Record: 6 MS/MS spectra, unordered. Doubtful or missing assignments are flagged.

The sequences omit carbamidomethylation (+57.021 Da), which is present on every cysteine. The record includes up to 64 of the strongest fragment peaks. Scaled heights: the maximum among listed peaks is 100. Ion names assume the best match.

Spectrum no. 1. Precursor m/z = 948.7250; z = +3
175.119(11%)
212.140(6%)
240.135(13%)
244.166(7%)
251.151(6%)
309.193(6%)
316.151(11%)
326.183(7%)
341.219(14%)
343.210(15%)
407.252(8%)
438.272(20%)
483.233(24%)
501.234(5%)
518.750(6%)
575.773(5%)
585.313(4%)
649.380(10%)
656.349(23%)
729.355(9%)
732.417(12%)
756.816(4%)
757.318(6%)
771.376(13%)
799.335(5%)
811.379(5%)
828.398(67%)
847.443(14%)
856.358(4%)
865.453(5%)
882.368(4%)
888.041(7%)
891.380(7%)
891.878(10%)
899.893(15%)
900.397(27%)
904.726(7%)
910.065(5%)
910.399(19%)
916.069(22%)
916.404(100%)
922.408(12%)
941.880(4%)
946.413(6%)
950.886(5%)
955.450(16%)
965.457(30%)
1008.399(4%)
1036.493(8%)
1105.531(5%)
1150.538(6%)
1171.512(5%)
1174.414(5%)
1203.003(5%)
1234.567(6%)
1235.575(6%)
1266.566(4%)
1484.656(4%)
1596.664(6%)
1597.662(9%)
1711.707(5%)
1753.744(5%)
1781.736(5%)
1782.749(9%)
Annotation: 175.119 (y1 +R) | 343.210 (y3 +PA) | 585.313 (y5 +NQ) | 656.349 (y6 +A) | 771.376 (y7 +D) | 828.398 (y8 +G) | 965.457 (y9 +H) | 483.233 (y9^2+) | 1036.493 (y10 +A) | 518.750 (y10^2+) | 1150.538 (y11 +N) | 575.773 (y11^2+) | 756.816 (y14^2+ +SCD) | 251.151 (b2 +LH) | 407.252 (b3 +R) | 649.380 (b5 +IE) | 326.183 (y3-17) | 811.379 (y8-17) | 732.417 (b6-98) | 847.443 (b7-98) | 1105.531 (b9-98) | 1234.567 (b10-98) | 1596.664 (b13-98) | 1781.736 (b15-98) | 891.380 (b15-98^2+) | 916.069 (parent-98^3+) | 757.318 (y14^2+ M+1) | 891.878 (b15-98^2+ M+1) | 1235.575 (b10-98 M+1) | 1597.662 (b13-98 M+1) | 1782.749 (b15-98 M+1)
Proposed peptides:
1. LHRIET[Phospho]DEEESCDNAHGDANQPAR - 0.90
2. LHRIETDEEES[Phospho]CDNAHGDANQPAR - 0.10

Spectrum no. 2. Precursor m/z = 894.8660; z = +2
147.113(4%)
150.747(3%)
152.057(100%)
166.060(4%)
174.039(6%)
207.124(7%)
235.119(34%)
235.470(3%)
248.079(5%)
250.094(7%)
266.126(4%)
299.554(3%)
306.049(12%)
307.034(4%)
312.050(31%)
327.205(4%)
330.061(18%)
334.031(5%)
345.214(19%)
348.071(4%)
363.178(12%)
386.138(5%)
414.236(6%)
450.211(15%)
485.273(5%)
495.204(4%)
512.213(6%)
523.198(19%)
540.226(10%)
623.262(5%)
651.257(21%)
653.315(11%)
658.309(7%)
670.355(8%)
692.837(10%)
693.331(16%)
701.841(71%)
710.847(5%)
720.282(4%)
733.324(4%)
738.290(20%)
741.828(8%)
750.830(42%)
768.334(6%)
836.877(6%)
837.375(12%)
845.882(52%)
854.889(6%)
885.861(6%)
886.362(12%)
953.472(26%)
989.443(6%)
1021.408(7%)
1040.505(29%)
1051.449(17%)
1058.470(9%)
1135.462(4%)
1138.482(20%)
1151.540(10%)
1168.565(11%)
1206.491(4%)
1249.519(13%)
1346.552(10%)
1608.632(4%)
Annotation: 147.113 (y1 +K) | 345.214 (y3 +PT) | 512.213 (y4 +S[Phospho]) | 768.334 (y7 +NAA) | 1051.449 (y10 +PAD) | 1138.482 (y11 +S) | 750.830 (y14^2+ +PHQ) | 386.138 (b3 +[Acetyl]-MDP) | 523.198 (b4 +H) | 651.257 (b5 +Q) | 738.290 (b6 +S) | 1021.408 (b9 +PAD) | 1206.491 (b11 +NA) | 327.205 (y3-18) | 414.236 (y4-98) | 485.273 (y5-98) | 670.355 (y7-98) | 953.472 (y10-98) | 1040.505 (y11-98) | 1168.565 (y12-98) | 1249.519 (y12-17) | 653.315 (y13-98^2+) | 701.841 (y14-98^2+) | 741.828 (y14-18^2+) | 720.282 (b6-18) | 1346.552 (b13-98) | 495.204 (a4) | 623.262 (a5) | 845.882 (parent-98^2+) | 885.861 (parent-18^2+) | 886.362 (parent-17^2+) | 207.124 (int(PH-28)) | 235.119 (int(PH)) | 266.126 (int(HQ)) | 363.178 (int(PHQ)) | 450.211 (int(PHQS))
Proposed peptides:
1. [Acetyl]-MDPHQSPADNAAS[Phospho]PTK - 0.99

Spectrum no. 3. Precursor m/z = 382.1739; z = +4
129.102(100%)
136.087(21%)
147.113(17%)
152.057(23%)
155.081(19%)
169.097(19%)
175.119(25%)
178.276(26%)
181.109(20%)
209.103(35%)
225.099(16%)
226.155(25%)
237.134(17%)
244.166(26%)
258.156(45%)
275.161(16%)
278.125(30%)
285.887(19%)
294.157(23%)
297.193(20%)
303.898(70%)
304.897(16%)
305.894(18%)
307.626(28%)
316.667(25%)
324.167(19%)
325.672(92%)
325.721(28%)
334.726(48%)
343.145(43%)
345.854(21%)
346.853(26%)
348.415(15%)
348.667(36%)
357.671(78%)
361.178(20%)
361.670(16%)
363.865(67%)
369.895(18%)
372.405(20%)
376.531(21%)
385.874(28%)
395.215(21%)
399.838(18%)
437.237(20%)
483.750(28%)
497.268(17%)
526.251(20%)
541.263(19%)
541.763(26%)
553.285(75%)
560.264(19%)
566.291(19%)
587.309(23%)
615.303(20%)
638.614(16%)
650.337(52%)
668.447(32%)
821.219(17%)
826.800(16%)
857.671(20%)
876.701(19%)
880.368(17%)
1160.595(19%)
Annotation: none
Proposed peptides: unknown

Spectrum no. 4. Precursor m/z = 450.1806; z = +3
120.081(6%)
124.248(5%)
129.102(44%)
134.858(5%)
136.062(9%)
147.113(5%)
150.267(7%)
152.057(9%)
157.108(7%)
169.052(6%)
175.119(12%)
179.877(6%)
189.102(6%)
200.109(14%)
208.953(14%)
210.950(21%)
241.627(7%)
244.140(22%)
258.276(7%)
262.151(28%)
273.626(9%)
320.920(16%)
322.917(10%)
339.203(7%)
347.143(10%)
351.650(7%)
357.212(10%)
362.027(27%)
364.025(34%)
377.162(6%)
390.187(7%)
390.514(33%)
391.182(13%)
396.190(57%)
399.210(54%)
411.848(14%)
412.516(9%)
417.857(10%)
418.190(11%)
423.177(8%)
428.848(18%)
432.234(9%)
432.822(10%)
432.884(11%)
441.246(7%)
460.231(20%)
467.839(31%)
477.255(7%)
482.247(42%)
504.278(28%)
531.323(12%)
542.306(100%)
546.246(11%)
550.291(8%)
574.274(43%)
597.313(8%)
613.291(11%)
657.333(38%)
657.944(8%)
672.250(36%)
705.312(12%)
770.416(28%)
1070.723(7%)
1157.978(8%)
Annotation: 175.119 (y1 +R) | 262.151 (y2 +S) | 399.210 (y3 +H) | 200.109 (y3^2+) | 546.246 (y4 +M[Oxidation]) | 273.626 (y4^2+) | 244.140 (b2 +RS) | 672.250 (b5 +S[Phospho]FN) | 157.108 (y1-18) | 482.247 (y4-64) | 241.627 (y4-64^2+) | 613.291 (y5-64) | 460.231 (b4-98) | 574.274 (b5-98) | 705.312 (b6-98) | 428.848 (parent-64^3+) | 120.081 (F immonium)
Proposed peptides:
1. RSS[Phospho]FNMM[Oxidation]HSR - 0.85
2. RS[Phospho]SFNMM[Oxidation]HSR - 0.10

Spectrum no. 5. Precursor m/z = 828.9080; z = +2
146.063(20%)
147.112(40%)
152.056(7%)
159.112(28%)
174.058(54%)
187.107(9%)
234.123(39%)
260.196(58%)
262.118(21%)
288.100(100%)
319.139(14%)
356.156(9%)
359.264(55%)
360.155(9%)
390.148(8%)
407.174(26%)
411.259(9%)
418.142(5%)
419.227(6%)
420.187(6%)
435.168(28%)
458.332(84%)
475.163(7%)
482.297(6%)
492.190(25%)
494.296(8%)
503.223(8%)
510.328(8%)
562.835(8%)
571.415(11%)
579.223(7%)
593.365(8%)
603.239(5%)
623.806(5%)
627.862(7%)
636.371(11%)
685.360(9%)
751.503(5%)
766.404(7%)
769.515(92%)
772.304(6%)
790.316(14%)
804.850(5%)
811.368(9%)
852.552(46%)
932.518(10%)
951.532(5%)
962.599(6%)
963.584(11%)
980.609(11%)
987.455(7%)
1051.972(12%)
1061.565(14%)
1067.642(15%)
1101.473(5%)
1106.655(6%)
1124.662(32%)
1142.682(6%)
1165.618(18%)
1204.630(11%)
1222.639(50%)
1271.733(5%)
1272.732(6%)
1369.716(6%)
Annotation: 147.112 (y1 +K) | 260.196 (y2 +L) | 359.264 (y3 +V) | 458.332 (y4 +V) | 571.415 (y5 +I) | 769.515 (y7 +PT) | 1165.618 (y10 +SQT[Phospho]) | 1222.639 (y11 +G) | 1369.716 (y12 +F) | 685.360 (y12^2+) | 174.058 (b1 +[Acetyl]-M) | 288.100 (b2 +N) | 435.168 (b3 +F) | 492.190 (b4 +G) | 579.223 (b5 +S) | 751.503 (y7-18) | 852.552 (y8-98) | 932.518 (y8-18) | 980.609 (y9-98) | 1061.565 (y9-17) | 1067.642 (y10-98) | 1124.662 (y11-98) | 1204.630 (y11-18) | 562.835 (y11-98^2+) | 1271.733 (y12-98) | 636.371 (y12-98^2+) | 418.142 (b3-17) | 475.163 (b4-17) | 790.316 (b7-98) | 146.063 (a1) | 407.174 (a3) | 234.123 (int(NF-28)) | 262.118 (int(NF)) | 319.139 (int(NFG)) | 411.259 (int(PTIV)) | 420.187 (int(FGSQ)) | 510.328 (int(PTIVV)) | 1272.732 (y12-98 M+1)
Proposed peptides:
1. [Acetyl]-MNFGSQT[Phospho]PTIVVLK - 0.99

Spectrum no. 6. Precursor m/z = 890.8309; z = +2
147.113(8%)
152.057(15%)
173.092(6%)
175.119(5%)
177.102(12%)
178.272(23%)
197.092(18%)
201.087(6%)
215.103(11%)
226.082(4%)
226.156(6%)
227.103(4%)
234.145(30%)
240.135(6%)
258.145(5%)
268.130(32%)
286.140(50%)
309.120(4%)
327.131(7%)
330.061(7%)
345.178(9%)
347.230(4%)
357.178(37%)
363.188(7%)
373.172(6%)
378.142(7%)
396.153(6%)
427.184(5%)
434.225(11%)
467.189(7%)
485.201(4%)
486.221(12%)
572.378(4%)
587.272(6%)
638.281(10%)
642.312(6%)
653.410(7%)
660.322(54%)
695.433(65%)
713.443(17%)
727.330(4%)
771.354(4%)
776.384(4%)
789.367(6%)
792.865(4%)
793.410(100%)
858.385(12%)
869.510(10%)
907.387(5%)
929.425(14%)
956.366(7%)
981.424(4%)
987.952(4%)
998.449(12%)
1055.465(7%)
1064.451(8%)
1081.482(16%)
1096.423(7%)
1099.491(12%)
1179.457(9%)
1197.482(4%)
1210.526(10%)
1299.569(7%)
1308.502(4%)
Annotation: 147.113 (y1 +K) | 234.145 (y2 +S) | 363.188 (y3 +E) | 434.225 (y4 +A) | 660.322 (y6 +PE) | 789.367 (y7 +E) | 956.366 (y8 +S[Phospho]) | 215.103 (b2 +[Acetyl]-AT) | 286.140 (b3 +A) | 357.178 (b4 +A) | 486.221 (b5 +E) | 587.272 (b6 +T) | 345.178 (y3-18) | 642.312 (y6-18) | 771.354 (y7-18) | 858.385 (y8-98) | 929.425 (y9-98) | 1096.423 (y10-98) | 197.092 (b2-18) | 268.130 (b3-18) | 727.330 (b8-98) | 258.145 (a3) | 173.092 (int(TA)) | 201.087 (int(AE)) | 227.103 (int(EP)) | 373.172 (int(TAAE)) | 427.184 (int(EPEA))
Proposed peptides:
1. [Acetyl]-ATAAETS[Phospho]AS[Phospho]EPEAESK - 0.95

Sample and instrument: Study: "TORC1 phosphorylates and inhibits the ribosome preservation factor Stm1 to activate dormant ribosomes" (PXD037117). The study covers Saccharomyces cerevisiae and Homo sapiens. Spectra were acquired on Orbitrap Fusion Lumos.